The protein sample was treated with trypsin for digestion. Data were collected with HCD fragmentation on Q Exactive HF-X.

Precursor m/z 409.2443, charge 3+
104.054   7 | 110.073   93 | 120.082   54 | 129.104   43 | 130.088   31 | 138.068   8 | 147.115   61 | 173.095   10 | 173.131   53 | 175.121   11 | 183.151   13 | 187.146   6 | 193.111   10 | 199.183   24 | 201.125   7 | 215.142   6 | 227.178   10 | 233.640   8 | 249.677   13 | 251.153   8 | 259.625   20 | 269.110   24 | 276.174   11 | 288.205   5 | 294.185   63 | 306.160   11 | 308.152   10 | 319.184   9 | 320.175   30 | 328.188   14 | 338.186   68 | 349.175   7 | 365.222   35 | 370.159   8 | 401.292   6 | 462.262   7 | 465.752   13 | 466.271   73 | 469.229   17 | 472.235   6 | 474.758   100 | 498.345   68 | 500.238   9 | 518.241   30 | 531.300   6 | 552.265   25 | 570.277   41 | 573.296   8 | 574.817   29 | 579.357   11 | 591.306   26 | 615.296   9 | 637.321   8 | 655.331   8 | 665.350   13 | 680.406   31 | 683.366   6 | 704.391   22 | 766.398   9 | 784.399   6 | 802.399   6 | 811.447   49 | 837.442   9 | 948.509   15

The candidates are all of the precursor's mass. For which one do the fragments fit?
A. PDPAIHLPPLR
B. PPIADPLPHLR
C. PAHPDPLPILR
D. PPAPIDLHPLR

The answer is PAHPDPLPILR, option C.

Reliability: 99%
Identified fragments:
- 175.121: y1
- 288.205: y2
- 401.292: y3
- 498.345: y4
- 249.677: y4(2+)
- 306.160: b3
- 518.241: b5
- 259.625: b5(2+)
- 615.296: b6
- 308.152: b6(2+)
- 110.073: immonium H